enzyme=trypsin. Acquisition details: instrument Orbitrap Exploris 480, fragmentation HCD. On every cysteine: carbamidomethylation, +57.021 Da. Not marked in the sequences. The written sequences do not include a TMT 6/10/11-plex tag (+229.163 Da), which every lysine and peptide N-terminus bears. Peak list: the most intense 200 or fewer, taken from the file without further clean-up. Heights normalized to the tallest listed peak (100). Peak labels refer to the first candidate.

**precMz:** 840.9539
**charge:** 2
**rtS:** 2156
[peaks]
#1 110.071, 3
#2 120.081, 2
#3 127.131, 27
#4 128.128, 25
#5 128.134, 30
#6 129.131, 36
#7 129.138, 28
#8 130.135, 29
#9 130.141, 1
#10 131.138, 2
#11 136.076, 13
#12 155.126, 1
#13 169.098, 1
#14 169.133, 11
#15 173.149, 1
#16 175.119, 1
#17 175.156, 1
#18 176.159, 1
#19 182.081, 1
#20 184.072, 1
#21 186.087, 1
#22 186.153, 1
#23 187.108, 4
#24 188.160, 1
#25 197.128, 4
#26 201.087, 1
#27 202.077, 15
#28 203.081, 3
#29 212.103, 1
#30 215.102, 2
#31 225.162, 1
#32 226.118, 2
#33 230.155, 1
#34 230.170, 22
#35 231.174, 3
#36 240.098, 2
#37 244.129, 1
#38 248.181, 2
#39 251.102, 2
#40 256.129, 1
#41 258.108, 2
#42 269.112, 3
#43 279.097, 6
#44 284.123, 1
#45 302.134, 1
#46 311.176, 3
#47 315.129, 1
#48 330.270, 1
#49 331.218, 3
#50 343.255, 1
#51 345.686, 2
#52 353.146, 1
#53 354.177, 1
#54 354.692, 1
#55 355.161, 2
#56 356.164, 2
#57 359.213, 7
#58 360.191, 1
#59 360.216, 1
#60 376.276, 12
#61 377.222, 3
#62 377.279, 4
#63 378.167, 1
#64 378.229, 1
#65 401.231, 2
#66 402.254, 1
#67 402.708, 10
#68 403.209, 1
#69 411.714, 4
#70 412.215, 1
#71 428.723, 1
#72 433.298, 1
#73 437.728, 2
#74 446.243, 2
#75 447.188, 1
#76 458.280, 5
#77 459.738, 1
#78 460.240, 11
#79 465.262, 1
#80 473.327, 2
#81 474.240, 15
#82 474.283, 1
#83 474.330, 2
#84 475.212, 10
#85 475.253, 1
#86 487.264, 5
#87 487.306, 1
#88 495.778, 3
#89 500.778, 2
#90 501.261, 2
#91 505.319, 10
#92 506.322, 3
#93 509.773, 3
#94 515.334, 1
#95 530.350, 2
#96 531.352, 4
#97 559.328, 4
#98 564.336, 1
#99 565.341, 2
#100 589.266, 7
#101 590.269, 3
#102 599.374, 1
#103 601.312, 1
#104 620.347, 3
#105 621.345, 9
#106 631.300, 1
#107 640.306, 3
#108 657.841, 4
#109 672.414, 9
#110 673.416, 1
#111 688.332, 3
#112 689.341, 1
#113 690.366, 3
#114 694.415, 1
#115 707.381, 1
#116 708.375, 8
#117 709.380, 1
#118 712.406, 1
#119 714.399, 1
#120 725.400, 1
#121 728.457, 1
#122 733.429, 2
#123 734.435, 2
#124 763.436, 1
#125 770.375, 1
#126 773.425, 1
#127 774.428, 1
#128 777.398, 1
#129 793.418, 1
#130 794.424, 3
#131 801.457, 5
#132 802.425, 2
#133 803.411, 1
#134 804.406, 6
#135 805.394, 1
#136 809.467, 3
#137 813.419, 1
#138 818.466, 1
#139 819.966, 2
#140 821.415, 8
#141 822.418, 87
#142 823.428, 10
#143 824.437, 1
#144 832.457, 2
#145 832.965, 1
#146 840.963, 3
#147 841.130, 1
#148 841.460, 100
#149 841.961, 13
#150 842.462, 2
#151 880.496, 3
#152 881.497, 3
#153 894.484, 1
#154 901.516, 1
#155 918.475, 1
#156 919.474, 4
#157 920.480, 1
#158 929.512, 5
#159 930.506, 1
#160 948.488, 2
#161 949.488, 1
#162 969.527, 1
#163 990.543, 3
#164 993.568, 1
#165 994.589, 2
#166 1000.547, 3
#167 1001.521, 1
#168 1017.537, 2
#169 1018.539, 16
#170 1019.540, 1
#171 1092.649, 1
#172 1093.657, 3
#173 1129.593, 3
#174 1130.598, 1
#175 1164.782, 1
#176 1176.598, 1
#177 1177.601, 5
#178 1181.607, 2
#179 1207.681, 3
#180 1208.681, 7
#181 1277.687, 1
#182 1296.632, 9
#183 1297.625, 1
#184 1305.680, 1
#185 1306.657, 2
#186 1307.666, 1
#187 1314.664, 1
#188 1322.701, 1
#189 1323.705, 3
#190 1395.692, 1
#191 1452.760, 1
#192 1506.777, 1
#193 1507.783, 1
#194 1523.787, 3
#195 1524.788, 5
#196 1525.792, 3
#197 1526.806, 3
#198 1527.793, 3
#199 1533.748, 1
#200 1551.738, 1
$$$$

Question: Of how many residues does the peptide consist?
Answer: Number of residues: 10.

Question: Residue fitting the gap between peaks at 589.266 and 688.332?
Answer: The observed gap, 99.066, agrees with the residue mass of valine (V), 99.068.

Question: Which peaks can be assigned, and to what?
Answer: 376.276 y1 +K | 505.319 y2 +E | 620.347 y3 +D | 733.429 y4 +L | 880.496 y5 +F | 1092.649 y7 +VI | 1207.681 y8 +D | 1322.701 y9 +N[+0.9840] | 359.213 b1 +E | 474.240 b2 +N[+0.9840] | 589.266 b3 +D | 688.332 b4 +V | 948.488 b6 +IF | 1176.598 b8 +LD | 487.306 y2-H2O | 1305.680 y9-NH3 | 331.218 a1 | 446.243 a2 | 840.963 p++ | 120.081 F immonium | 230.170 intact tag | 127.131 reporter ion | 128.128 reporter ion | 128.134 reporter ion | 129.131 reporter ion | 129.138 reporter ion | 130.135 reporter ion | 130.141 reporter ion | 131.138 reporter ion | 231.174 intact tag 13C | 360.216 b1 13C | 377.279 y1 13C | 506.322 y2 13C | 590.269 b3 13C | 689.341 b4 13C | 881.497 y5 13C | 949.488 b6 13C

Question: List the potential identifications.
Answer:
* EN[+0.9840]DVIFLDEK, 0.90